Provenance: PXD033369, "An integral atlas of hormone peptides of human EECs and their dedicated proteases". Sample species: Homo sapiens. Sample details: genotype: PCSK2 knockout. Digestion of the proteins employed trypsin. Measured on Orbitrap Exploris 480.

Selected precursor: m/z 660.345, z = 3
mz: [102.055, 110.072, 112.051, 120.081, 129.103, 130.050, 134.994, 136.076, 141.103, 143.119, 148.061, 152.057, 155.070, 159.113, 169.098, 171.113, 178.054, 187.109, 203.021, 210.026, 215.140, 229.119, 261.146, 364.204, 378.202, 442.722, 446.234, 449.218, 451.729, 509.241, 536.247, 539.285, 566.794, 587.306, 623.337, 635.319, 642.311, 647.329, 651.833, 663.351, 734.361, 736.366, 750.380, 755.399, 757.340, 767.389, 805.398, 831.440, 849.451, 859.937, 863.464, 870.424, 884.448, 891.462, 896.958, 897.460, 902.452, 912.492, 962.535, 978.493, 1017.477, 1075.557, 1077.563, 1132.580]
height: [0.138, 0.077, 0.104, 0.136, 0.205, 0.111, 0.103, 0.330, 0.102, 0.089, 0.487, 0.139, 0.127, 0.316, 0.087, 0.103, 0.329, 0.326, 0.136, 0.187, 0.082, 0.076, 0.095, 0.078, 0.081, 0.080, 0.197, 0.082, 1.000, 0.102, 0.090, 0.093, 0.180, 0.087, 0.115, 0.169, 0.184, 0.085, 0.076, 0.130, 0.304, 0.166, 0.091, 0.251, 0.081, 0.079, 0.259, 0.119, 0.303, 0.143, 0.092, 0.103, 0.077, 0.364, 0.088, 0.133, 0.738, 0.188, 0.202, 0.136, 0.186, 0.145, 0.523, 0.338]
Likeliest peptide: VSPDHVTLLDPASKEELE
How sure: secure
Modified residues: none
Intensity explained: 61%
From protein: Epidermal growth factor receptor kinase substrate 8-like protein 1 (EPS8L1, Q8TE68)
Location: 80-97
Organism: Homo sapiens
Measured neutral mass: 1978.013 Da
Peptide ends: one end was not made by the enzyme
Residues the ladder does not order: V1-S2, P3-H5, K14-E16
Identified fragments: 148.061 = y1+, 261.146 = y2+, 647.329 = y5+, 734.361 = y6+, 805.398 = y7+, 902.452 = y8+, 451.729 = y8++, 1017.477 = y9+, 509.241 = y9++, 896.958 = y16++, 187.109 = b2+, 536.247 = b5+, 635.319 = b6+, 736.366 = b7+, 849.451 = b8+, 962.535 = b9+, 1077.563 = b10+, 539.285 = b10++, 623.337 = b12++, 859.937 = b16++, 130.050 = y1-H2O+, 884.448 = y8-H2O+, 442.722 = y8-H2O++, 169.098 = b2-H2O+, 831.440 = b8-H2O+, 159.113 = a2+, 215.140 = internal TL, 229.119 = internal LD, 449.218 = internal PDHV, 642.311 = internal PASKEE, 663.351 = internal PDHVTL, 102.055 = imm(E), 110.072 = imm(H), 897.460 = y16++ iso1